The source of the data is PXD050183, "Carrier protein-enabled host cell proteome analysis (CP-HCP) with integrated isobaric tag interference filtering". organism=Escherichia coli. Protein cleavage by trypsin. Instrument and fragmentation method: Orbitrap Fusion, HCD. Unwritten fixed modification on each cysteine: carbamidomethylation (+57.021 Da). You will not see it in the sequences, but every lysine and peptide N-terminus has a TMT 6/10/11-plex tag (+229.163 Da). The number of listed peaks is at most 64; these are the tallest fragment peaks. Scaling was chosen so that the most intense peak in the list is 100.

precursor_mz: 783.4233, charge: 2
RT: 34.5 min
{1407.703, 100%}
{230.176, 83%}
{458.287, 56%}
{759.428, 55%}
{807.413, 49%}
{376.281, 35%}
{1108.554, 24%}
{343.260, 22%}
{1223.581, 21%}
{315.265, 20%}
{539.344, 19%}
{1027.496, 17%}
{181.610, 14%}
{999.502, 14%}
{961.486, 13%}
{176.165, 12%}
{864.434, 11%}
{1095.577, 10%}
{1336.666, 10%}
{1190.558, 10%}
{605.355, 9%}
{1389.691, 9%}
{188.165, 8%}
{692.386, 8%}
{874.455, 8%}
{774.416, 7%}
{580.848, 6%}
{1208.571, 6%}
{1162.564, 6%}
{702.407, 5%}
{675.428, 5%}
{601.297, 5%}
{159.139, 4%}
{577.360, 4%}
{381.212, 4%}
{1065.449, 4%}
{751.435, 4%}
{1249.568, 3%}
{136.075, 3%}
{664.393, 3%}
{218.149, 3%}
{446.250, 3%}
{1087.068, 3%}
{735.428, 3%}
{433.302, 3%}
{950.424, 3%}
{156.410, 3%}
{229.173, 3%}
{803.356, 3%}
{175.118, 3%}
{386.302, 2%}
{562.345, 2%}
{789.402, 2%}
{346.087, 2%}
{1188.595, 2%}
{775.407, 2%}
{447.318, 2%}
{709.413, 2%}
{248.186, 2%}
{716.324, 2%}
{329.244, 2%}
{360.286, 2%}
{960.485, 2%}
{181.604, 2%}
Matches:
1. IDFSDGYYK | almost certain, 99%
Modified residues: only the fixed ones; Elemental formula: C68[13C]8H110N12[15N]2O21; Calculated mass: 1564.8179 Da; Explained intensity: 55%; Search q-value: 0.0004; Measured neutral mass: 1564.832 Da; Cleavage: one end was not made by the enzyme
Peak assignments: 136.08 Imm-Y | 315.27 a1 | 343.26 b1 | 376.28 y1 | 458.29 b2 | 539.34 y2 | 577.36 a3 | 605.36 b3 | 664.39 a4 | 692.39 b4 | 702.41 y3 | 759.43 y4 | 774.42 precursor-H2O++ | 789.40 b5-H2O | 807.41 b5 | 864.43 b6 | 874.46 y5 | 961.49 y6 | 999.50 a7 | 1027.50 b7 | 1108.55 y7 | 1162.56 a8 | 1190.56 b8 | 1223.58 y8